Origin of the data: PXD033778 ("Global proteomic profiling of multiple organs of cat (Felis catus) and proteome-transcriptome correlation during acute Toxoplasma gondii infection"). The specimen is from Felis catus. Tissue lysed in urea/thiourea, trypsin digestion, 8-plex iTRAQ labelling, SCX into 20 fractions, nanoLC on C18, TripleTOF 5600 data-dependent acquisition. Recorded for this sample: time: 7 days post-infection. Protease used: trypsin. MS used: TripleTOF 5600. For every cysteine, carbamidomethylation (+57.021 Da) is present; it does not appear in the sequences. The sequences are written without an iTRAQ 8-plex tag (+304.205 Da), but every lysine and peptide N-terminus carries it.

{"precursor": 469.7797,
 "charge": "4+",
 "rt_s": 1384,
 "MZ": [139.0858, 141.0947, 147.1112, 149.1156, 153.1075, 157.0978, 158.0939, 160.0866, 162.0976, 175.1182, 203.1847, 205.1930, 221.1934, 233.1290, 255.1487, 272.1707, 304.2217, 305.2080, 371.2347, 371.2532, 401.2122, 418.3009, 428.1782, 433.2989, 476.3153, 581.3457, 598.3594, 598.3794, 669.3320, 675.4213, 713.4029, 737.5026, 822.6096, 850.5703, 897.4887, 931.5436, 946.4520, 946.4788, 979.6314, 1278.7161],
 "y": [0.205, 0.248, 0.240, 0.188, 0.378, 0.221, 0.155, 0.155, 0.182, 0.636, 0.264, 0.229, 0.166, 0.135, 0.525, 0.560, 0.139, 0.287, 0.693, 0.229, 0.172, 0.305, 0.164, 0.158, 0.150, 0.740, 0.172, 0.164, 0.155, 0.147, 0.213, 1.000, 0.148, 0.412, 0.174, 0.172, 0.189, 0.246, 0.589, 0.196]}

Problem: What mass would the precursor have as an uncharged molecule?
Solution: 1875.090 Da [(m/z − 1.00728) × 4].

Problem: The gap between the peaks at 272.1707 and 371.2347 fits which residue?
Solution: Here the gap is 99.0640, a match for valine (V) with its residue mass of 99.0684.

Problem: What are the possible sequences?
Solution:
  KLEPSDQVVPR (prob. 99%)

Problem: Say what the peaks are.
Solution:
158.0939 → y1-NH3
175.1182 → y1
255.1487 → y2-NH3
272.1707 → y2
305.2080 → tag ion
371.2347 → y3
428.1782 → int. PSDQ
581.3457 → y5-NH3
598.3594 → y5
713.4029 → y6
737.5026 → b1
822.6096 → a2
897.4887 → y8
979.6314 → b3

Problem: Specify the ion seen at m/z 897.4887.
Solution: Ion y8 is the peak at m/z 897.4887: the last 8 residues (PSDQVVPR), charge 1+.